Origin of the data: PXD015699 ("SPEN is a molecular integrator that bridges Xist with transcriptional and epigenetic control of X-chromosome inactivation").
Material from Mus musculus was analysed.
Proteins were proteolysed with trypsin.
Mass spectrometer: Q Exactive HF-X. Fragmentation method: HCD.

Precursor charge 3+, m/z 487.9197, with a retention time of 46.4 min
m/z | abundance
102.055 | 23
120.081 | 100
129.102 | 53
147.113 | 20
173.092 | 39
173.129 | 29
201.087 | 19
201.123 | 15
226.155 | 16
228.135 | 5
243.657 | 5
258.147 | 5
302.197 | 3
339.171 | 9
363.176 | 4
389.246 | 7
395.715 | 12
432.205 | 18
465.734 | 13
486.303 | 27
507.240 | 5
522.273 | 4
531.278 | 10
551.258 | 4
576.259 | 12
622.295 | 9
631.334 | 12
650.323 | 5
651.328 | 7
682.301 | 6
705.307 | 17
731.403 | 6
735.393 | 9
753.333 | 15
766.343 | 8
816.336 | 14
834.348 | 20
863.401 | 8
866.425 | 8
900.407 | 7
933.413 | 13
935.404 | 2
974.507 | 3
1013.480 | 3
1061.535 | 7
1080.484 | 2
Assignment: AESLSDKLNDLEK
Reliability: 99%
Modifications: none; Precursor mass error: +1.0 ppm; Intensity explained: 32%; Cleavages seen: 6 of 12; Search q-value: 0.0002; Source protein: Citron Rho-interacting kinase (Cit, P49025); Organism: Mus musculus; Observed mass: 1460.737 Da
What each peak is:
| m/z | ion |
|---|---|
| 147.113 | y1 |
| 389.246 | y3 |
| 731.403 | y6 |
| 974.507 | y8 |
| 1061.535 | y9 |
| 531.278 | y9^2 |
| 631.334 | y11^2 |
| 201.087 | b2 |
| 129.102 | y1-H2O |
| 258.147 | y2-H2O |
| 522.273 | y9-H2O^2 |
| 173.092 | a2 |
| 102.055 | imm E |